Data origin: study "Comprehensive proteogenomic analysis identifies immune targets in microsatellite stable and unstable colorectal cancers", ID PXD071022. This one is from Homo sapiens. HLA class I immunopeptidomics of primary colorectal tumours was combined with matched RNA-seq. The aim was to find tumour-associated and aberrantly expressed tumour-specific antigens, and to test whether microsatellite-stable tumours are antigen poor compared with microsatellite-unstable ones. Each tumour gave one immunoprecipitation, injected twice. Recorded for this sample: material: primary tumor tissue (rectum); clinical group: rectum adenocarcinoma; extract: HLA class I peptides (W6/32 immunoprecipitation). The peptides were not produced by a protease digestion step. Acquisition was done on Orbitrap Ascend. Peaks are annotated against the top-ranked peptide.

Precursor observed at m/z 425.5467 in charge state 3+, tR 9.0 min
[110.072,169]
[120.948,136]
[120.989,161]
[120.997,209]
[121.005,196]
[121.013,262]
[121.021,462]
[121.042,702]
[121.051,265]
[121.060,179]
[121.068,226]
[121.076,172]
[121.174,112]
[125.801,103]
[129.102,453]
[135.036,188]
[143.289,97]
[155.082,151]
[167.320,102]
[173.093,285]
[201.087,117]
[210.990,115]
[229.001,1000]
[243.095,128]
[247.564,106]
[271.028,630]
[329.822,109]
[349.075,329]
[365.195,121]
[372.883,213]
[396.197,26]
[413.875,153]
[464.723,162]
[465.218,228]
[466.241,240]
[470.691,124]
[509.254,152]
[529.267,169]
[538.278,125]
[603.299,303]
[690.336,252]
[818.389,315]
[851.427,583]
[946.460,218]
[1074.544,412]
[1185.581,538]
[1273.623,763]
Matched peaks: 466.241 [y3 +QRY], 603.299 [y4 +H], 690.336 [y5 +S], 818.389 [y6 +Q], 946.460 [y7 +Q], 1074.544 [y8 +K], 201.087 [b2 +AE], 464.723 [y7-H2O 2+], 465.218 [y7-NH3 2+], 529.267 [y8-NH3 2+], 1185.581 [y9-H2O], 396.197 [b7-H2O 2+], 538.278 [b9-H2O 2+], 173.093 [a2], 509.254 [int(SHQR)], 110.072 [imm H]
First choice: AEKQQSHQRY
Assignment confidence: 99%
PTMs: none
Chemical formula: C53H83N19O18
Monoisotopic mass: 1273.6163 Da
Backbone bonds with an ion: 6 of 9
Source protein: Interferon-induced protein with tetratricopeptide repeats 3 (IFIT3, O14879)
Location: 355-364
Species: Homo sapiens
Stretches of unproven order: A1-E2, Q8-Y10